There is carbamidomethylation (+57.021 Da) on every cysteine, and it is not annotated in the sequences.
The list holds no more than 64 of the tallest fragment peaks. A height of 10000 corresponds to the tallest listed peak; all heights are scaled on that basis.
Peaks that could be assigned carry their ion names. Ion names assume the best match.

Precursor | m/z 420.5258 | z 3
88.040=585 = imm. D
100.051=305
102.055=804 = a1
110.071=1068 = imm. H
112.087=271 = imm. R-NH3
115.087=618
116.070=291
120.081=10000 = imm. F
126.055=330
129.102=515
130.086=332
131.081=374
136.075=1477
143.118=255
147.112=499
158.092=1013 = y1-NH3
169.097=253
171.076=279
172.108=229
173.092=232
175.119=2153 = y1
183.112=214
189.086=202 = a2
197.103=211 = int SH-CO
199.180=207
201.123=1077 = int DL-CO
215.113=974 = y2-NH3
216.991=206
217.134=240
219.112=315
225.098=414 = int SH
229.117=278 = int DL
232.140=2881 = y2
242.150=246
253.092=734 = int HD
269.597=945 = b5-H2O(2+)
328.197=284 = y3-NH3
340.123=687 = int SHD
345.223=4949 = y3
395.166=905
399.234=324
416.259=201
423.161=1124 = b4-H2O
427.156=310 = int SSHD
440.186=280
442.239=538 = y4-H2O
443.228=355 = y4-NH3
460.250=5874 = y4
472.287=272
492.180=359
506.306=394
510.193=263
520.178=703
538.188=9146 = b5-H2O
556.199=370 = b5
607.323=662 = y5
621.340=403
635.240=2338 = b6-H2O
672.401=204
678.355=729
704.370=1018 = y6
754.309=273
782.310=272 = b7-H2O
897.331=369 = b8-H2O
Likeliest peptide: ESSHDPFDLGR
Probability correct: 99%
Elemental formula: C53H78N16O20; Monoisotopic mass: 1258.5578 Da; Cleavages seen: 6 of 10; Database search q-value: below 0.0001; Residues the ladder does not order: E1-D5

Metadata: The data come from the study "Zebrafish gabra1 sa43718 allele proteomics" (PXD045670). Organism of origin: Danio rerio. Recorded for this sample: material: whole brain homogenate. The digest was prepared with trypsin. Acquisition instrument: Q Exactive.